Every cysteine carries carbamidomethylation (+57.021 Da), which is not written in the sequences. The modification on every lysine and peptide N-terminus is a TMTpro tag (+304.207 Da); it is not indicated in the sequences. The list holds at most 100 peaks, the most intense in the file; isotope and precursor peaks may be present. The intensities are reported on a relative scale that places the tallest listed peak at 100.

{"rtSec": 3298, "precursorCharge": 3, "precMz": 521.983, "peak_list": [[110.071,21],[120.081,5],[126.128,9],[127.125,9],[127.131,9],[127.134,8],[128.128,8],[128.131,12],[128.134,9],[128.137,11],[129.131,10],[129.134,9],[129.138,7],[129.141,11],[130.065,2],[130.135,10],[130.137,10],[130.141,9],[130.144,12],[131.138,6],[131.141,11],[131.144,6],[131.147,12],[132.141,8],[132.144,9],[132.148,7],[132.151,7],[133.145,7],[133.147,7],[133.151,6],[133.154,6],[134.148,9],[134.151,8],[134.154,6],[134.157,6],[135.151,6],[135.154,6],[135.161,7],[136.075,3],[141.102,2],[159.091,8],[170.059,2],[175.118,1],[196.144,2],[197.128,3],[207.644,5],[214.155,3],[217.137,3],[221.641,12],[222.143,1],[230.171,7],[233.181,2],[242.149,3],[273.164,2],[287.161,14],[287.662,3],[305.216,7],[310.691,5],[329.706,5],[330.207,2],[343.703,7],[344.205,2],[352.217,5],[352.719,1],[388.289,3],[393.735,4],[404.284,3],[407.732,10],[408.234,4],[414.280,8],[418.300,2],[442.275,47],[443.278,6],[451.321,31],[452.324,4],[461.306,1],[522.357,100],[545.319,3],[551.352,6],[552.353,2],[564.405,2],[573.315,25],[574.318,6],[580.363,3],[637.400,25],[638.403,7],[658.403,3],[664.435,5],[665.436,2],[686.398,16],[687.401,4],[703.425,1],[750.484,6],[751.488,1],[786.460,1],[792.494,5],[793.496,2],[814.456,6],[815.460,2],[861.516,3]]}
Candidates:
  HMLQIWK | 0.99
Modifications: only the fixed ones
Elemental formula: C61[13C]14H120N14[15N]4O15S
Intensity explained: 76%
Backbone bonds with an ion: 6 of 6
Protein match: Tetratricopeptide repeat protein 7B (TTC7B, Q86TV6)
Organism: Homo sapiens
Observed mass: 1562.927 Da
Residues whose order the peaks leave open: none
Peak labels:
imm. H	110.071
reporter	126.128
reporter	127.125
reporter	127.131
reporter	127.134
reporter	128.128
reporter	128.131
reporter	128.134
reporter	128.137
reporter	129.131
reporter	129.134
reporter	129.138
reporter	129.141
reporter	130.135
reporter	130.137
reporter	130.141
reporter	130.144
reporter	131.138
reporter	131.141
reporter	131.144
reporter	131.147
reporter	132.141
reporter	132.144
reporter	132.148
reporter	132.151
reporter	133.145
reporter	133.147
reporter	133.151
reporter	133.154
reporter	134.148
reporter	134.151
reporter	134.154
reporter	134.157
reporter	135.151
reporter	135.154
reporter	135.161
imm. W	159.091
int. LQ-CO	214.155
b1++	221.641
b1++ isotope	222.143
int. LQ	242.149
b2++	287.161
b2++ isotope	287.662
tag ion	305.216
y2-NH3++	310.691
b3++	343.703
b3++ isotope	344.205
b4++	407.732
b4++ isotope	408.234
a1	414.280
b1	442.275
b1 isotope	443.278
y1	451.321
y1 isotope	452.324
a2	545.319
b2	573.315
b2 isotope	574.318
y2	637.400
y2 isotope	638.403
a3	658.403
b3	686.398
b3 isotope	687.401
y3	750.484
y3 isotope	751.488
a4	786.460
b4	814.456
b4 isotope	815.460
y4-NH3	861.516

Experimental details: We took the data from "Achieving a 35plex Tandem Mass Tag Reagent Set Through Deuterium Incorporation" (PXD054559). The sample comes from Homo sapiens. Sample conditions: material: cells. Protease: trypsin. Which fragmentation method? HCD.